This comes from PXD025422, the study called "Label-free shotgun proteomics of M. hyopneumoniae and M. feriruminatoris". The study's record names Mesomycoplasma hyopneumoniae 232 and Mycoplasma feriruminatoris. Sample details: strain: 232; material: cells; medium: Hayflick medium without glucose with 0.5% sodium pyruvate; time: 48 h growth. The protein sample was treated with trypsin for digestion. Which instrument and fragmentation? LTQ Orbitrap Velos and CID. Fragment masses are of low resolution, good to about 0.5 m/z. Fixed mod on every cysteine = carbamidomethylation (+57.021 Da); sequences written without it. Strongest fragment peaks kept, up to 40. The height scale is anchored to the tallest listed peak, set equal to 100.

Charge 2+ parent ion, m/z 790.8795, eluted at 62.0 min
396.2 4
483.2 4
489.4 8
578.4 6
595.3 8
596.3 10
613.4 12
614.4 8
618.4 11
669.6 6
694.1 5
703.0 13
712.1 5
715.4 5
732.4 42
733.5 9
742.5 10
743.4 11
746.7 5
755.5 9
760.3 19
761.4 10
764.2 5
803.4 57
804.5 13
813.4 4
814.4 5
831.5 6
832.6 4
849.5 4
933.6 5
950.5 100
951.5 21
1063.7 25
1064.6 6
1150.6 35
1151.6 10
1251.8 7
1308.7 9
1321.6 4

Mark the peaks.
y8	950.5
y7	803.4
y6	732.4
y10	1150.6
y9	1063.7
y8 M+1	951.5
b8-H2O	760.3
y13-H2O++	703.0
y7 M+1	804.5
b7-H2O	613.4
y5	618.4
y10 M+1	1151.6
y14++	755.5
y12	1308.7
y6 M+1	733.5
y4	489.4
y11	1251.8
b9-H2O	831.5
y8-NH3	933.6
y13++	712.1
y6-NH3	715.4
b9	849.5
b13	1321.6

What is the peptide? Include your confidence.
ASNGTSLFANENDLK
Probability: 0.99

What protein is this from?
Uncharacterized protein (mhp493, Q600G2, Mesomycoplasma hyopneumoniae), residues 306 to 320.

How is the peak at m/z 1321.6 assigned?
Peak m/z 1321.6 -> b13: the first 13 residues (ASNGTSLFANEND), charge 1+.